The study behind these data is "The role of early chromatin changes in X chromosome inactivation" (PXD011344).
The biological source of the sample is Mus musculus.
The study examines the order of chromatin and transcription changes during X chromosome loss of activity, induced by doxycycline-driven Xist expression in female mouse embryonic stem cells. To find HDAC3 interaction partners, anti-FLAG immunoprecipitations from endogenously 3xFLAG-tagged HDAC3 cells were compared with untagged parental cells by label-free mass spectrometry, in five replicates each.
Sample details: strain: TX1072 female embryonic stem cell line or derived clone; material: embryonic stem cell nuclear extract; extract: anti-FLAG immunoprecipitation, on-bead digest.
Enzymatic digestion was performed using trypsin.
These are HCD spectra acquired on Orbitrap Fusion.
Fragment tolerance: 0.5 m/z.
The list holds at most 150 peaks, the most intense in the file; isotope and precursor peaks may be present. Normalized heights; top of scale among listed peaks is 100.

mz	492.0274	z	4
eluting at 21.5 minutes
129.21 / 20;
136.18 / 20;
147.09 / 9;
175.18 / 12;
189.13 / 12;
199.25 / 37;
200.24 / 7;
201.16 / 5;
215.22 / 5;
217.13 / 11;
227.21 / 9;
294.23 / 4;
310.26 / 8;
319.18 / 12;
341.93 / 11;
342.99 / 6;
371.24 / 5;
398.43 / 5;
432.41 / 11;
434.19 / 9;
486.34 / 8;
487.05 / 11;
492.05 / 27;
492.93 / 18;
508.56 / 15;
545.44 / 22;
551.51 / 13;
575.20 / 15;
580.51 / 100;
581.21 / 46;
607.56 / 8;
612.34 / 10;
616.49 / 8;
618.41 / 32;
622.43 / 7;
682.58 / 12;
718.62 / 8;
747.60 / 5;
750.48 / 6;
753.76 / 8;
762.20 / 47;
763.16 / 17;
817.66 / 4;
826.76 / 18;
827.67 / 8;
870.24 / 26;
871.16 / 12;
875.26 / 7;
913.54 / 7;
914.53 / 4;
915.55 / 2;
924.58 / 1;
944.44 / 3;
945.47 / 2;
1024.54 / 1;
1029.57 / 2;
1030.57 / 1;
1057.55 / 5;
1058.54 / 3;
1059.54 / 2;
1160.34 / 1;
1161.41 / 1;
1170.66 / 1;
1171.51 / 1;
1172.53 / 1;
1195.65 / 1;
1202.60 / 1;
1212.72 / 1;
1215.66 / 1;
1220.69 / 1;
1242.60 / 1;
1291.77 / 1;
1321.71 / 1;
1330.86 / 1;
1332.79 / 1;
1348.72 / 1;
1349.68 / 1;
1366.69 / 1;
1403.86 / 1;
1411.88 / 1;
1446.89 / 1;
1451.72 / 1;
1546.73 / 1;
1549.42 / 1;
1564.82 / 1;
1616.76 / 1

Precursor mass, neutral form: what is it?
The m/z less the proton mass (1.00728), all multiplied by 4, is 1964.080 Da.

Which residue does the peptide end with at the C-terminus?
Arginine, symbol R.

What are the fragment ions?
175.18 (y1); 432.41 (y3); 217.13 (y3²⁺); 545.44 (y4); 682.58 (y5); 341.93 (y5²⁺); 718.62 (y11²⁺); 762.20 (y12²⁺); 508.56 (y12³⁺); 826.76 (y13²⁺); 551.51 (y13³⁺); 870.24 (y14²⁺); 580.51 (y14³⁺); 618.41 (y15³⁺); 227.21 (b2); 817.66 (y13-H2O²⁺); 199.25 (a2); 616.49 (a6)

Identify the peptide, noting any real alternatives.
LLSESNERLQLHLKER 0.99